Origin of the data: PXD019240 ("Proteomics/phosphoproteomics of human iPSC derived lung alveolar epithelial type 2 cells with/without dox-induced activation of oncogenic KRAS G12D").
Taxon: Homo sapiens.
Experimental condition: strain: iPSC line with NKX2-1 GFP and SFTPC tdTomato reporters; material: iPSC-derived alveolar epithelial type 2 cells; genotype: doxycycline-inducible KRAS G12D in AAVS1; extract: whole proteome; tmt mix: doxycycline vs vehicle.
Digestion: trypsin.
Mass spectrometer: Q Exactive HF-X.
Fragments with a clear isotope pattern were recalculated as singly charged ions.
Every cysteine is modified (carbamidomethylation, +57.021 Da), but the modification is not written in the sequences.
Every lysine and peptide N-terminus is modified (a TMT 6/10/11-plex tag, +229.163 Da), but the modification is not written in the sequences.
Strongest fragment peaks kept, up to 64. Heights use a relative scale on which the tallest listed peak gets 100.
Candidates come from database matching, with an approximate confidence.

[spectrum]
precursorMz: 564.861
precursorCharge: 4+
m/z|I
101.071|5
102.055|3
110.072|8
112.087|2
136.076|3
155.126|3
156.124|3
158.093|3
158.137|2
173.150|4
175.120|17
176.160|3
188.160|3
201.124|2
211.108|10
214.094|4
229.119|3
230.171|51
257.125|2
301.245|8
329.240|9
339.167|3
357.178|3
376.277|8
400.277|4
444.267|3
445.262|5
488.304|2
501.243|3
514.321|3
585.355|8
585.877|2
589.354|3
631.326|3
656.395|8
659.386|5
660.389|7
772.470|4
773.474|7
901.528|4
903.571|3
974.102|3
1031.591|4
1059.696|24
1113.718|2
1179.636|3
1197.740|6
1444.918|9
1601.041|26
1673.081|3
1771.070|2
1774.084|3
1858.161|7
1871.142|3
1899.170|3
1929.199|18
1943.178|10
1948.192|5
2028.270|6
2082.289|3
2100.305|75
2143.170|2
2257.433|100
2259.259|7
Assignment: VAGGAAPSKPASAKK
P(correct): 99%
Formula: C90[13C]16H182N22[15N]4O26
Calculated monoisotopic mass: 2255.4137 Da
Matched intensity: 27%
From protein: Nucleolar and coiled-body phosphoprotein 1 (NOLC1, Q14978)
Organism: Homo sapiens
Measured neutral mass: 2255.415 Da
Fragment annotation: 376.277 [y1]; 1059.696 [y6]; 1601.041 [y9]; 329.240 [b1]; 400.277 [b2]; 514.321 [b4]; 585.355 [b5]; 656.395 [b6]; 1197.740 [b9]; 301.245 [a1]; 230.171 [intact tag]